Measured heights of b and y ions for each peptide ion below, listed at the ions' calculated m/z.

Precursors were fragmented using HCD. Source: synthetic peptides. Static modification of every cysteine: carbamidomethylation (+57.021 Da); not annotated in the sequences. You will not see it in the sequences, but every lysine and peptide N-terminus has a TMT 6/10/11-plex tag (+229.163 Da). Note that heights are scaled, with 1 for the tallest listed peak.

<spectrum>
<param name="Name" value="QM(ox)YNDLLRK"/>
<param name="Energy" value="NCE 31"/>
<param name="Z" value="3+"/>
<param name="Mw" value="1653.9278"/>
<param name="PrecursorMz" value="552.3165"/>
<m_z>358.229 376.276 379.776 897.397</m_z>
<y>0.07 0.13 1.00 0.27</y>
<ion>"b1" "y1" "y4++" "b5"</ion>
</spectrum>

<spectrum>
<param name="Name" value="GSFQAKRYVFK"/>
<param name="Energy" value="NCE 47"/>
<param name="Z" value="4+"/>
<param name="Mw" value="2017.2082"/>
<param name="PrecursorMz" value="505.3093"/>
<m_z>262.176 287.192 374.224 376.276 411.920 466.275 471.292 521.292 523.344 539.326 549.005 622.413 649.351 720.388 785.476</m_z>
<y>0.01 0.25 1.00 0.94 0.10 0.04 0.04 0.55 0.85 0.29 0.01 0.26 0.31 0.12 0.18</y>
<ion>"y2++" "b1" "b2" "y1" "b7+++" "b8+++" "y5++" "b3" "y2" "b6++" "y9+++" "y3" "b4" "b5" "y4"</ion>
</spectrum>

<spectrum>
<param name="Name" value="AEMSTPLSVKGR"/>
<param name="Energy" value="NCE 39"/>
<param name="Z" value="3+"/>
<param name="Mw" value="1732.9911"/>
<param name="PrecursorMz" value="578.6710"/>
<m_z>175.119 232.140 295.203 301.207 344.737 388.253 430.250 493.321 543.845 561.290 587.361 589.398 648.322 652.882 688.467 717.403 749.370 751.936 775.499 780.447 888.583 959.507 985.636 1046.539 1086.683 1173.715 1304.756</m_z>
<y>0.50 0.21 0.08 0.50 0.12 0.21 1.00 0.96 0.17 0.62 0.21 0.12 0.71 0.42 0.12 0.33 0.96 0.12 0.38 0.38 0.12 0.08 0.62 0.04 0.08 0.12 0.04</y>
<ion>"y1" "y2" "y3++" "b1" "y4++" "y5++" "b2" "y7++" "y8++" "b3" "y9++" "y3" "b4" "y10++" "y4" "y11++" "b5" "b10++" "y5" "b11++" "y6" "b7" "y7" "b8" "y8" "y9" "y10"</ion>
</spectrum>

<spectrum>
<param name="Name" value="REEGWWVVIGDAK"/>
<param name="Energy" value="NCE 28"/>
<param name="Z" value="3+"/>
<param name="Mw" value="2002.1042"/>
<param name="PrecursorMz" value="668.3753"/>
<m_z>258.161 322.682 366.726 376.276 416.260 444.232 447.313 537.272 562.340 586.806 619.361 636.340 644.357 692.882 721.393 732.445 778.907 814.425 831.514 887.457 930.582 1073.537 1172.605 1271.673</m_z>
<y>0.01 0.01 0.06 0.11 0.02 0.03 0.24 0.23 0.16 0.61 0.74 1.00 0.02 0.53 0.16 0.35 0.13 0.03 0.16 0.03 0.03 0.03 0.04 0.04</y>
<ion>"b2++" "b3++" "y5++" "y1" "y6++" "b5++" "y2" "b6++" "y3" "b7++" "y4" "b8++" "b3" "b9++" "b10++" "y5" "b11++" "b12++" "y6" "b5" "y7" "b6" "b7" "b8"</ion>
</spectrum>

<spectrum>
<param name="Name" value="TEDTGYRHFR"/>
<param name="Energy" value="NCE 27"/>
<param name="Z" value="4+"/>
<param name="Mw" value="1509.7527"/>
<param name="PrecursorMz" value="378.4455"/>
<m_z>175.119 230.127 279.149 308.177 312.831 322.187 331.218 351.174 389.709 418.220 459.246 460.260 468.744 526.257 526.764 575.287 590.778</m_z>
<y>0.06 0.02 0.04 0.03 0.09 0.06 0.27 0.01 0.18 1.00 0.06 0.35 0.57 0.27 0.14 0.36 0.01</y>
<ion>"y1" "y3++" "y6+++" "y4++" "y7+++" "y2" "b1" "y8+++" "y5++" "y6++" "y3" "b2" "y7++" "y8++" "b7++" "b3" "y9++"</ion>
</spectrum>

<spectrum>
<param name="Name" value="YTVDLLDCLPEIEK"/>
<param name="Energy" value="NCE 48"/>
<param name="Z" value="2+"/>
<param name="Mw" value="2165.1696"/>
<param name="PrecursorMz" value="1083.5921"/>
<m_z>376.276 393.234 494.281 505.318 593.350 618.402 708.377 747.445 821.461 844.498 934.545 1049.572 1209.602</m_z>
<y>0.43 0.83 0.51 0.16 0.14 0.09 1.00 0.02 0.18 0.11 0.05 0.12 0.01</y>
<ion>"y1" "b1" "b2" "y2" "b3" "y3" "b4" "y4" "b5" "y5" "b6" "b7" "b8"</ion>
</spectrum>

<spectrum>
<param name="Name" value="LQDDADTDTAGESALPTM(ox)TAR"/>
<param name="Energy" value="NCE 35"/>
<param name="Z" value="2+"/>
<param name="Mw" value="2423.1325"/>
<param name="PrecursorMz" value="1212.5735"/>
<m_z>175.119 246.156 343.254 347.204 471.313 586.340 692.340 701.367 772.404 805.424 876.461 887.431 963.493 988.478 1103.505 1149.557 1204.553 1275.590 1321.642 1332.612 1436.669 1461.654 1537.716 1548.686 1619.723 1723.780 1732.807 1838.807</m_z>
<y>0.23 0.14 0.49 0.09 0.31 0.79 0.17 1.00 0.18 0.03 0.02 0.82 0.10 0.10 0.71 0.12 0.16 0.14 0.17 0.11 0.03 0.20 0.10 0.09 0.23 0.08 0.32 0.05</y>
<ion>"y1" "y2" "b1" "y3" "b2" "b3" "y6" "b4" "b5" "y7" "y8" "b6" "y9" "b7" "b8" "y11" "b9" "b10" "y13" "b11" "y14" "b12" "y15" "b13" "b14" "y17" "b15" "y18"</ion>
</spectrum>